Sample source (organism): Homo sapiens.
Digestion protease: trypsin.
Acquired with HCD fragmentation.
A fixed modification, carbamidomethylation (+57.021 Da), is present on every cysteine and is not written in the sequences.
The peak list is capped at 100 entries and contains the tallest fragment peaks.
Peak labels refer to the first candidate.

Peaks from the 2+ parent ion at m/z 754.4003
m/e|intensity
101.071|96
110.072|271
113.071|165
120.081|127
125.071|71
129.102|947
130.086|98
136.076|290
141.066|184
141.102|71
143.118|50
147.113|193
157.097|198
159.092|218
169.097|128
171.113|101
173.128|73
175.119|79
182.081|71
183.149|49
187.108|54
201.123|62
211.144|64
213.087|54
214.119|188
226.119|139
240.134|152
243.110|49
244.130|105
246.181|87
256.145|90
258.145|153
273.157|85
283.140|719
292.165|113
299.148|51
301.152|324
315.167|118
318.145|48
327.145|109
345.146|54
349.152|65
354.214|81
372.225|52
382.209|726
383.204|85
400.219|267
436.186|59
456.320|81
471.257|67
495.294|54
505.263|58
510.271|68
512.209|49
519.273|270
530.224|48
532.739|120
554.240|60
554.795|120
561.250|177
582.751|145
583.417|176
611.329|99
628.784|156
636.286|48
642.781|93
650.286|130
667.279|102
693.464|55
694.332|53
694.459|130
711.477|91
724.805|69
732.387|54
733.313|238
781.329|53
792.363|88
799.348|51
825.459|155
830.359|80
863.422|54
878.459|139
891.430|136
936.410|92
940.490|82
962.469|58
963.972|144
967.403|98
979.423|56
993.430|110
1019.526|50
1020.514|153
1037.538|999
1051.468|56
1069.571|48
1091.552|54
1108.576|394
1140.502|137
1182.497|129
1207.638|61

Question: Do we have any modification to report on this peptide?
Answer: Yes. Modification entry: carbamylation on the N-terminus.

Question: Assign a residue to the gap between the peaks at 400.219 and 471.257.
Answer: Peak-to-peak difference 71.038; matches alanine (A), residue mass 71.037.

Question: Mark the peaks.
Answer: 147.113 y1+, 246.181 y2+, 611.329 y5+, 825.459 y7+, 940.490 y8+, 1037.538 y9+, 519.273 y9++, 1108.576 y10+, 554.795 y10++, 1207.638 y11+, 157.097 b1+, 214.119 b2+, 301.152 b3+, 400.219 b4+, 471.257 b5+, 130.086 y1-NH3+, 1019.526 y9-H2O+, 1020.514 y9-NH3+, 510.271 y9-H2O++, 1091.552 y10-NH3+, 283.140 b3-H2O+, 382.209 b4-H2O+, 129.102 a1+, 273.157 a3+, 372.225 a4+, 141.102 int. AP-CO, 143.118 int. VA-CO, 169.097 int. AP, 171.113 int. VA, 187.108 int. SV, 213.087 int. PD, 226.119 int. GSV-H2O, 240.134 int. SVA-H2O, 244.130 int. GSV, 258.145 int. SVA, 315.167 int. GSVA, 110.072 Imm-H

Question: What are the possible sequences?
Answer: [Carbamyl]-IGSVAPDTINNHVK [near certain]

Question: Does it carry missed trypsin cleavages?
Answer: No site was missed.

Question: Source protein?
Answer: Nuclear receptor-binding protein (NRBP1, Q9UHY1), residues 218 to 231.

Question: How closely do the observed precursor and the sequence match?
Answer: Against the calculated m/z of 754.3968, the error is +4.6 ppm.